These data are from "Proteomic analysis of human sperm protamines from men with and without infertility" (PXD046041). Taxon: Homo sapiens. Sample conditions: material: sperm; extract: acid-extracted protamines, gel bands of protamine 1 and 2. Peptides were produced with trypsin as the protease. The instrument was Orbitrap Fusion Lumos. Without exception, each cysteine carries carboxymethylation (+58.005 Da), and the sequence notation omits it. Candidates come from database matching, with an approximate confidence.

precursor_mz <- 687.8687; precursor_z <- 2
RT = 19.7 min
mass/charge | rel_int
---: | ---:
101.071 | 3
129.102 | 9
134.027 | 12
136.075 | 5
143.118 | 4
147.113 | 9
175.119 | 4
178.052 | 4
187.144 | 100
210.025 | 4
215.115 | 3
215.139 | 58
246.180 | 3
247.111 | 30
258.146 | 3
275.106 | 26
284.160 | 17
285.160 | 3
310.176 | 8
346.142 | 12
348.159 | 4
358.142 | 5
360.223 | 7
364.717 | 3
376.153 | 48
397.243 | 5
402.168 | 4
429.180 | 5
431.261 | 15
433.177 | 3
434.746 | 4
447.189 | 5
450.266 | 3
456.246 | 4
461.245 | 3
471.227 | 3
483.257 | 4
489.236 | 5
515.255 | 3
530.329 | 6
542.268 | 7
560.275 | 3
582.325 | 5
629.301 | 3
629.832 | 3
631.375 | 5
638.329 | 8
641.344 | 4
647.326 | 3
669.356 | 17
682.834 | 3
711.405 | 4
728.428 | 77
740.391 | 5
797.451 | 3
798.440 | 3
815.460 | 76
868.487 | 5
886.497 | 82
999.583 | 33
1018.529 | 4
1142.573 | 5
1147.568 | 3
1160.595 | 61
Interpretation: TLCLASPTVANVK - almost certain, 99%
Mods: only the fixed ones | Chemical formula: C59H103N15O20S | Calculated mass: 1373.7225 Da | Mass error: +0.3 ppm | Intensity explained: 82% | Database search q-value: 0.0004 | Stretches of unproven order: T1-L2
Assignments: 187.144: a2; 886.497: y9; 728.428: y7; 815.460: y8; 1160.595: y11; 215.139: b2; 376.153: b3; 999.583: y10; 247.111: internal LC-CO; 275.106: internal LC; 431.261: y4; 346.142: internal CLA; 147.113: y1; 129.102: y1-H2O; 542.268: b5-H2O; 360.223: y3; 530.329: y5; 582.325: internal PTVANV; 358.142: b3-H2O; 489.236: b4; 868.487: y9-H2O; 631.375: y6; 348.159: a3; 711.405: y7-NH3; 483.257: internal PTVAN; 434.746: y9-H2O^2; 433.177: internal CLAS; 797.451: y8-H2O; 471.227: b4-H2O; 364.717: y7^2; 246.180: y2; 560.275: b5; 461.245: a4; 798.440: y8-NH3